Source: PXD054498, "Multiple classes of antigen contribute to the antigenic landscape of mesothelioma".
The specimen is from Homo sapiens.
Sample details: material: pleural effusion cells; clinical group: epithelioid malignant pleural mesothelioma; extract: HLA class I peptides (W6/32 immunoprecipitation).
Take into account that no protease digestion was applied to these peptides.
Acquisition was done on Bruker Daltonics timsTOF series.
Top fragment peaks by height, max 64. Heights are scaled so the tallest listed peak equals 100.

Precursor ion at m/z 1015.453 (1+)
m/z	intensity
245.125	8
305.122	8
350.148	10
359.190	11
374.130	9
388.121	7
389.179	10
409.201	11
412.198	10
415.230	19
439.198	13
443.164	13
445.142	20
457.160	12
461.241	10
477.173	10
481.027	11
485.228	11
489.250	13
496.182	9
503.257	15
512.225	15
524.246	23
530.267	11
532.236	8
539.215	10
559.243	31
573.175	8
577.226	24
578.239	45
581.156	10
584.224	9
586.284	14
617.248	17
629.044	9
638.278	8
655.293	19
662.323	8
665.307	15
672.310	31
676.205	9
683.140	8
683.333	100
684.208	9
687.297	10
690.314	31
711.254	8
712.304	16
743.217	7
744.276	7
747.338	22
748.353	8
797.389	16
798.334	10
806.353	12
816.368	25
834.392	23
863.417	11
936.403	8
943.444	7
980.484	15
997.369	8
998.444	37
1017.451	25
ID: MSNPFLGSY [almost certain]
Elemental formula: C46H66N10O14S; Calculated mass: 1014.4481 Da; Bonds covered: 7 of 8; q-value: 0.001; From protein: Putative pre-mRNA-splicing factor ATP-dependent RNA helicase DHX32 (DHX32, Q7L7V1); Position in protein: 171-179; Species: Homo sapiens; Observed mass: 1014.446 Da
Fragment assignments:
305.122  a3
415.230  internal-PFLG
439.198  y4
559.243  b5-18
577.226  b5
586.284  y5
662.323  a6
665.307  y6-18
672.310  b6-18
683.333  y6
690.314  b6
747.338  b7
748.353  b7 13C
797.389  y7
816.368  b8-18
834.392  b8
998.444  parent-17